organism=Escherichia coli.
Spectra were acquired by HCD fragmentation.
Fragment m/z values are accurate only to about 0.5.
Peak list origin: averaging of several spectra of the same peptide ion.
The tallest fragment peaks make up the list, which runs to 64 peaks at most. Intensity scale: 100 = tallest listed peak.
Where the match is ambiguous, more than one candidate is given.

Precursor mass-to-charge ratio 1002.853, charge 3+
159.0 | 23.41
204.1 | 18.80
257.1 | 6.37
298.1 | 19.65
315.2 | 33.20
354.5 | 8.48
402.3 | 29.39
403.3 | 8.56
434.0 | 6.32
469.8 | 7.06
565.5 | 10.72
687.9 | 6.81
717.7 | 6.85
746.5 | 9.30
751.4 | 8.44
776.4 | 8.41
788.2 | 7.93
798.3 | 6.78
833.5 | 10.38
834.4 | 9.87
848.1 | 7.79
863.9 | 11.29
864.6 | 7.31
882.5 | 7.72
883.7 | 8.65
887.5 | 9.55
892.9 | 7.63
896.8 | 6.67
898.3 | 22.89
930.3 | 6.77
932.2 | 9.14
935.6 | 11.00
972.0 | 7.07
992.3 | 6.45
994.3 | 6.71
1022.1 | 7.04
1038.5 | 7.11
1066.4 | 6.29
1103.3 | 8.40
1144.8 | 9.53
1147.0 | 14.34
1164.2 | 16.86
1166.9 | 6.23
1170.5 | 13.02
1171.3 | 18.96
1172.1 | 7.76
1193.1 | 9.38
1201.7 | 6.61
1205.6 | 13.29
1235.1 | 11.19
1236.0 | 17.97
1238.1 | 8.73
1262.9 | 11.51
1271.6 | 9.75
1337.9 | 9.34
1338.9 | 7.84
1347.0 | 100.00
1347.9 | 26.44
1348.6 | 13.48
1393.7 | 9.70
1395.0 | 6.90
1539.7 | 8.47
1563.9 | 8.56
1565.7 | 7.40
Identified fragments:
204.1 y(2) +GK
402.3 y(4) +PT
776.4 y(7) +FNL
1393.7 y(14)
1563.9 y(16) +GL
972.0 y(19)^2+ +NHQ
1170.5 y(23)^2+
1205.6 y(24)^2+ +A
1262.9 y(25)^2+ +N
1347.0 y(27)^2+ +PA
898.3 y(27)^3+
315.2 b(2) +WQ
751.4 b(14)^2+
1337.9 y(27)-H2O^2+
298.1 b(2)-NH3
159.0 immonium W
403.3 y(4) M+1
Call: WQPANAPLSVNHQGLSAASTISFNLPTGK (0.99)
PTMs: none | Calculated mass: 3005.5359 Da | Intensity explained: 44% | Bond coverage: 11 of 28 | From protein: Multidrug resistance protein MdtC (mdtC, P76399) | Order taken from the database: W1-Q2, P3-A4, P7-V10, N11-Q13, S16-S22, F23-L25, P26-T27, G28-K29